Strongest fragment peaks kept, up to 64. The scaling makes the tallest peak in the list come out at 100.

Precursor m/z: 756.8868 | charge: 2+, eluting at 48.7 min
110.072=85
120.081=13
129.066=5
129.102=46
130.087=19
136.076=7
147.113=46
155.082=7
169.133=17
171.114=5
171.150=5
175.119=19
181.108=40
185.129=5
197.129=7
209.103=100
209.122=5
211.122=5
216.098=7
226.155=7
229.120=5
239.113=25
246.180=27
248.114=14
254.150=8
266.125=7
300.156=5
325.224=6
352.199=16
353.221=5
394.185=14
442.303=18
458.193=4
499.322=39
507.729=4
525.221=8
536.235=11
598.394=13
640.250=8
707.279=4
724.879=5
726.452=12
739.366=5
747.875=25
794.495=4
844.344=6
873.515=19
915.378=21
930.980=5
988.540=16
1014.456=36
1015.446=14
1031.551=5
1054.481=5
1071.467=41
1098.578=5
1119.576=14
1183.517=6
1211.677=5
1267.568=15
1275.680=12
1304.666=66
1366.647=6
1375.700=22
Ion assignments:
- y1 +K, 147.113
- y2 +V, 246.180
- y4 +PV, 442.303
- y5 +G, 499.322
- y6 +V, 598.394
- y8 +GA, 726.452
- y9 +F, 873.515
- y10 +D, 988.540
- y11 +M, 1119.576
- y13 +GQ, 1304.666
- y14 +A, 1375.700
- b2 +HA, 209.103
- b3 +G, 266.125
- b4 +Q, 394.185
- b5 +M, 525.221
- b6 +D, 640.250
- b8 +FG, 844.344
- b9 +A, 915.378
- b9++, 458.193
- b10 +V, 1014.456
- b10++, 507.729
- b11 +G, 1071.467
- b11++, 536.235
- b13 +PV, 1267.568
- b14 +V, 1366.647
- y1-H2O, 129.102
- y1-NH3, 130.087
- b3-H2O, 248.114
- a2, 181.108
- precursor-H2O++, 747.875
- int. AG, 129.066
- int. GP, 155.082
- int. PV-CO, 169.133
- int. AV, 171.114
- int. PV, 197.129
- int. VGP, 254.150
- int. VGPV, 353.221
- imm. H, 110.072
- imm. F, 120.081
Proposed peptide: HAGQMDFGAVGPVVK [0.99]
Molecular formula: C67H105N19O19S | Share of listed intensity explained: 82% | Cleavages seen: 13 of 14 | Neutral mass: 1511.759 Da | Order not shown by the fragments: P12-V13

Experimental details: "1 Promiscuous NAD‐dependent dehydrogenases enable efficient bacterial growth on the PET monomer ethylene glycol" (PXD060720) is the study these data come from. The sample material stems from Paracoccus denitrificans SD1. Conditions of this sample: material: cells. The proteins were cleaved with trypsin. Fragmentation was carried out by HCD, with Orbitrap Exploris 480 as the instrument.